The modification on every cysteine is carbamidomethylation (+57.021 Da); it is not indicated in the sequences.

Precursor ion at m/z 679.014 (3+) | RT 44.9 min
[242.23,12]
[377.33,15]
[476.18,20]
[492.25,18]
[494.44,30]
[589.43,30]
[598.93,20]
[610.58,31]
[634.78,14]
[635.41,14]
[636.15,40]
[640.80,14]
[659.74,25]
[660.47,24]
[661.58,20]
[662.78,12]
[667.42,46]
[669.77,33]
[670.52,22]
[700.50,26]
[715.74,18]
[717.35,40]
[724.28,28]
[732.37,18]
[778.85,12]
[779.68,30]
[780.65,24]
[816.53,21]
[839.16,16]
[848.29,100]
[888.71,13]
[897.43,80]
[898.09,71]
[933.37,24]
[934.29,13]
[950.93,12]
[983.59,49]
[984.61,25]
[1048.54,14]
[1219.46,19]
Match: EKTETLASLEDTKQTNAR
Probability: 90%
Modified residues: none
Elemental formula: C83H143N25O34
Theoretical neutral mass: 2034.0229 Da
Matched intensity: 27%
Bonds covered: 5 of 17
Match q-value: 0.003
Organism: Mus musculus
Neutral mass: 2034.020 Da
Peak labels:
* 589.43 = y5 or b5
* 636.15 = y17+++
* 659.74 = b12++
* 667.42 = y12++
* 700.50 = y6-NH3
* 717.35 = y6
* 724.28 = y13++ or b13++
* 778.85 = b14-H2O++
* 839.16 = y15++
* 933.37 = y8
* 934.29 = y8 isotope

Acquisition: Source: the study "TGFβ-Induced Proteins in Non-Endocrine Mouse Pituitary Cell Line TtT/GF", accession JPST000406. The sample comes from Mus musculus. Conditions of this sample: strain: TtT/GF; material: cultured cells; silac mix: vehicle (light) and TGFβ (heavy); fraction: fraction 13. Proteins were proteolysed with trypsin. The mass spectrometer used for acquisition was LTQ Orbitrap. Fragment masses are of low resolution, good to about 0.5 m/z.